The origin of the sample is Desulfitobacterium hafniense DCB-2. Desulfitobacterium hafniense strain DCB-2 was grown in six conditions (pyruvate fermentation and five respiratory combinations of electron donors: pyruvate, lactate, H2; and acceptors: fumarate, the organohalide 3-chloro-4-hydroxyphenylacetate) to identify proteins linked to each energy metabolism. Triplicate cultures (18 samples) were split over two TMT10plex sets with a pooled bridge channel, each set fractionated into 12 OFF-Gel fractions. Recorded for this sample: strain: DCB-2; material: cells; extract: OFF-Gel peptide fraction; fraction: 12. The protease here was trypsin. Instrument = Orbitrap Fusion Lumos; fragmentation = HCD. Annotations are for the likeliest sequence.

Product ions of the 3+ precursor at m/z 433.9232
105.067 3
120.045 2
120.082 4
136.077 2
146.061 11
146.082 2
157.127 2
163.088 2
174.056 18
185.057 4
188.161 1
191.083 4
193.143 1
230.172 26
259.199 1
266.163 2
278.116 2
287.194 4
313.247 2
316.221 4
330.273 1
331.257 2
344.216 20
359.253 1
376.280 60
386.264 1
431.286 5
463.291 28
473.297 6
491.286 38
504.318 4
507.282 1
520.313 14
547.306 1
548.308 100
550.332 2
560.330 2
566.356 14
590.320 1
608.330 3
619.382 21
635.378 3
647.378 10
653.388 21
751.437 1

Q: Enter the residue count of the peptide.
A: The peptide has 8 residues.

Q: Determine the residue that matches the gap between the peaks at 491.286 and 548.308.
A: Gap: 57.022 | Match: glycine (G) | Residue mass: 57.021

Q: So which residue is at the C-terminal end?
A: K = lysine.

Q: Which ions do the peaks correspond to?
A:
376.280 y1+ +K[TMT6plex]
566.356 y2+ +W[Trp->Kynurenin]
653.388 y3+ +S
287.194 b1+ +[TMT6plex]-G
344.216 b2+ +G
491.286 b3+ +F
548.308 b4+ +G
647.378 b5+ +V
359.253 y1-NH3+
635.378 y3-H2O+
259.199 a1+
316.221 a2+
463.291 a3+
520.313 a4+
619.382 a5+
278.116 SW[Trp->Kynurenin] internal
120.082 immonium F
230.172 whole tag

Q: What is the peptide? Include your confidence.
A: [TMT6plex]-GGFGVSW[Trp->Kynurenin]K[TMT6plex] [90%]

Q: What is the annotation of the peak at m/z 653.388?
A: Ion: y3+. m/z: 653.388. Corresponds to the last 3 residues (SWK), charge 1+.

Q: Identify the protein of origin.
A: Ferredoxin-like protein (Dhaf_2773, B8FX78), residues 83 to 90.

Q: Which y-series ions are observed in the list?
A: y1, y2 and y3.

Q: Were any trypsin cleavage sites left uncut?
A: None were missed.